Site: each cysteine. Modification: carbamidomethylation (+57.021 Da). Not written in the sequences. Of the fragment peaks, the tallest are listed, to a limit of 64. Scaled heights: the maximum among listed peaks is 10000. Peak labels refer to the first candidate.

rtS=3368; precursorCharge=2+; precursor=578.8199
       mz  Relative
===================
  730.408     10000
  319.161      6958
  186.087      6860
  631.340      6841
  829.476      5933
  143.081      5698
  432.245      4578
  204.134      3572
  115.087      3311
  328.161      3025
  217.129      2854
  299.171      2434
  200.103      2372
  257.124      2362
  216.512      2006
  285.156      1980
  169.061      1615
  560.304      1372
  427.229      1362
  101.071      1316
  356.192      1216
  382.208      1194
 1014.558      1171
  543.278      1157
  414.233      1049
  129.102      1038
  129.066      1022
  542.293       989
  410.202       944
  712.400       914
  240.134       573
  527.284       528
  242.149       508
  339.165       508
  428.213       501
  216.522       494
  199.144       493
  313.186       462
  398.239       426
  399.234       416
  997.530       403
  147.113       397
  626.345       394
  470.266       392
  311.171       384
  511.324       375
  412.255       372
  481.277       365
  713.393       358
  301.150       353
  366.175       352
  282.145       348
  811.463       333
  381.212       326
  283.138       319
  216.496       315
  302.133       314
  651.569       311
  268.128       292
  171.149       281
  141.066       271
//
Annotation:
  147.113 y1+ +K
  204.134 y2+ +G
  319.161 y3+ +N[Deamidated]
  432.245 y4+ +L
  560.304 y5+ +Q
  631.340 y6+ +A
  730.408 y7+ +V
  829.476 y8+ +V
  1014.558 y10+ +GQ
  143.081 b2+ +AA
  200.103 b3+ +G
  328.161 b4+ +Q
  427.229 b5+ +V
  129.102 y1-H2O+
  301.150 y3-H2O+
  302.133 y3-NH3+
  414.233 y4-H2O+
  543.278 y5-NH3+
  997.530 y10-NH3+
  410.202 b5-NH3+
  115.087 a2+
  399.234 a5+
  129.066 internal AG
  171.149 internal VV-CO
  186.087 internal GQ
  199.144 internal VV
  242.149 internal QL
  257.124 internal AGQ
  285.156 internal GQV
  299.171 internal VAQ
  313.186 internal AQL
  356.192 internal AGQV
  398.239 internal QVVA
  412.255 internal VAQL
  428.213 internal AQLN[Deamidated]
  101.071 Imm-Q
Ranking:
1. AAGQVVAQLN[Deamidated]GK, tentative, 50%
2. AAGQVVAQIN[Deamidated]GK, tentative, 50%
The I/L forms fit the peaks equally well.
Observed mass: 1155.625 Da

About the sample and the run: Experimental condition: organism: microbial mat metagenome (Epsilon- and Gammaproteobacteria); material: filamentous microbial biofilm; setting: shallow-water marine gas vent, about 3 m depth; extract: total protein, Laemmli buffer and urea, in-gel trypsin digest; method: label-free nanoLC-MS/MS, C18, Q Exactive HF, data-dependent acquisition. enzyme=trypsin.